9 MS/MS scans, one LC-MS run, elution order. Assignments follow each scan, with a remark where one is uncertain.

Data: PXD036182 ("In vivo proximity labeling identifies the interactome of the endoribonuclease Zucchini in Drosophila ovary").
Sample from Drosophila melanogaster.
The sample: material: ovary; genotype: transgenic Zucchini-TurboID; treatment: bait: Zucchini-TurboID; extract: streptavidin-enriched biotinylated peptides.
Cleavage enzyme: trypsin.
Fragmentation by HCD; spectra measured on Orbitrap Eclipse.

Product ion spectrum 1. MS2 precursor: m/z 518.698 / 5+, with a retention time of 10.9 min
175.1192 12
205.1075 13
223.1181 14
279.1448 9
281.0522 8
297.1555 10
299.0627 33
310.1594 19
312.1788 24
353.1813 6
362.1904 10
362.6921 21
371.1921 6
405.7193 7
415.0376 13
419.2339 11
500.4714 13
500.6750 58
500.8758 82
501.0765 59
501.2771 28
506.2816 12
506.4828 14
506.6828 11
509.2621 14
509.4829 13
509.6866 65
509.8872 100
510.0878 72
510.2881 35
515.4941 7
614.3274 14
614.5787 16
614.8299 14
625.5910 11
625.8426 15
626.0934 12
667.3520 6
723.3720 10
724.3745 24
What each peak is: no assignments
Match: unidentified

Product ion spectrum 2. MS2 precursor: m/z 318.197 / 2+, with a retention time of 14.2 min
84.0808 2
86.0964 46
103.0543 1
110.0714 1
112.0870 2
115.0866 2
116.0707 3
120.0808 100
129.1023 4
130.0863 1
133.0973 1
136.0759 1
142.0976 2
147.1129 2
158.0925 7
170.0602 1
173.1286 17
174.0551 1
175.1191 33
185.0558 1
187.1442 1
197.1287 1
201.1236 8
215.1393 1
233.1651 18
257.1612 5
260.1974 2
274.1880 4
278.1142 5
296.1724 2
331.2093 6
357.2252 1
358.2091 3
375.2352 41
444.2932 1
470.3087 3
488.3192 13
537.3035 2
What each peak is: no assignments
Match: unassigned

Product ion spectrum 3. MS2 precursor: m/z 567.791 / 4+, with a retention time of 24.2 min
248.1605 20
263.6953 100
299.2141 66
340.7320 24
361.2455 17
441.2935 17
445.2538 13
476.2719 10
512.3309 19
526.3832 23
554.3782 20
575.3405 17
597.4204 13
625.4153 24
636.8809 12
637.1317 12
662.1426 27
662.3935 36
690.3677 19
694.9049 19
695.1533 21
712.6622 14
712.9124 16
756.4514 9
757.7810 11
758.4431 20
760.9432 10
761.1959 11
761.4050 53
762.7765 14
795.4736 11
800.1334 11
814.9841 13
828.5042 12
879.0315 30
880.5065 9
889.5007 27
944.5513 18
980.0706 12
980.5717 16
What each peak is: no assignments
Match: unidentified

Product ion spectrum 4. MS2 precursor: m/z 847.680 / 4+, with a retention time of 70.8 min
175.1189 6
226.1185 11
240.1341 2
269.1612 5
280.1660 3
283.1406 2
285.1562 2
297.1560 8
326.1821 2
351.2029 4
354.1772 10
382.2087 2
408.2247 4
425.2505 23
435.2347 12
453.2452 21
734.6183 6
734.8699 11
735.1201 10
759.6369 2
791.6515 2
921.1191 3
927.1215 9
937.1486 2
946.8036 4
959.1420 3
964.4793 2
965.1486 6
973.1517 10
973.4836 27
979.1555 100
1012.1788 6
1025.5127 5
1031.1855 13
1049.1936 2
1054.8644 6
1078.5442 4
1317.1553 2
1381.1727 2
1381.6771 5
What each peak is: no assignments
Match: not identified

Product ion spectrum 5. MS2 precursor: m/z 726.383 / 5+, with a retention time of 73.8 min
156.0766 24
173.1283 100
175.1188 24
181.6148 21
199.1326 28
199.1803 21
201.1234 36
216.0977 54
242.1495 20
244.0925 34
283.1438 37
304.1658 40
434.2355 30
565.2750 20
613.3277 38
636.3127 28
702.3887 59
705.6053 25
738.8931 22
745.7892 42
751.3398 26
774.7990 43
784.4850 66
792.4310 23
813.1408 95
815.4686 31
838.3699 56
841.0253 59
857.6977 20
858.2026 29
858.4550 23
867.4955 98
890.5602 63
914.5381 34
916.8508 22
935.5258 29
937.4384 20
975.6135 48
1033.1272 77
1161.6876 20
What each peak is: no assignments
Match: not identified

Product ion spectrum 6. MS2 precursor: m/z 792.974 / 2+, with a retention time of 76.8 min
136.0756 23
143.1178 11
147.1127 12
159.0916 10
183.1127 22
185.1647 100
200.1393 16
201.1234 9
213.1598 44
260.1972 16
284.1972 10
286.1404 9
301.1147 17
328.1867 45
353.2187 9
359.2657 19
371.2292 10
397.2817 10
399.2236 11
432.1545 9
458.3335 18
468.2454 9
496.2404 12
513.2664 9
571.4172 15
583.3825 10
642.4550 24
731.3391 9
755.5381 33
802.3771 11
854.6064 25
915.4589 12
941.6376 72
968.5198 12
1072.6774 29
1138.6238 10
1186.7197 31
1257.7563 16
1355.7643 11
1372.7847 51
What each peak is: no assignments
Match: no peptide assigned

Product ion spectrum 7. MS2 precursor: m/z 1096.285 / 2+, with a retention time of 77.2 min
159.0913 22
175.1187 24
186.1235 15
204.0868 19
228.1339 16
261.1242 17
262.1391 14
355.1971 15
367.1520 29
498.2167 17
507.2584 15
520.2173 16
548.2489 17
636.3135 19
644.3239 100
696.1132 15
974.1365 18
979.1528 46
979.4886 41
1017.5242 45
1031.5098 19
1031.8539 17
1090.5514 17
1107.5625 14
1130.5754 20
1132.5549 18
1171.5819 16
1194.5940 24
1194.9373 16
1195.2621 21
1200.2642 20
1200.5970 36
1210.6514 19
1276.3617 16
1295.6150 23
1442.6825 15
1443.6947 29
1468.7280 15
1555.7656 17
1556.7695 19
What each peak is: no assignments
Match: unknown

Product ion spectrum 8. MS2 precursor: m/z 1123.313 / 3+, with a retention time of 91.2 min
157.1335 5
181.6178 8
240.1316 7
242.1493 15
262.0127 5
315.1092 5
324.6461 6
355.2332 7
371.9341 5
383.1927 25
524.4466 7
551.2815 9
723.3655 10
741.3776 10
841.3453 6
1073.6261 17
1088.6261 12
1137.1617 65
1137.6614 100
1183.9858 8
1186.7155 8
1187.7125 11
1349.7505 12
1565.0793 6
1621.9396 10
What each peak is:
a2	157.1335
b3	242.1493
b4	355.2332
int. PGLD	383.1927
int. PGPPTT	551.2815
y10	1073.6261
y21++	1088.6261
y22++	1137.1617
y22++ M+1	1137.6614
y11	1186.7155
y11 M+1	1187.7125
Match: ALGLPGLDSVATPPGPPTTVLNLIVQTASKQAIK (tentative)

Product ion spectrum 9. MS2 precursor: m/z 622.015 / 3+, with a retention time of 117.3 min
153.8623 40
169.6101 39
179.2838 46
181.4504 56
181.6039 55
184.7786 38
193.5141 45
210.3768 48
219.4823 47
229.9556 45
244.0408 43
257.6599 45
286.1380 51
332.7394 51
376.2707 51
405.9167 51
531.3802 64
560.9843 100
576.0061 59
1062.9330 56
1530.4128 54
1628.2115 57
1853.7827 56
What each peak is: no assignments
Match: no reliable match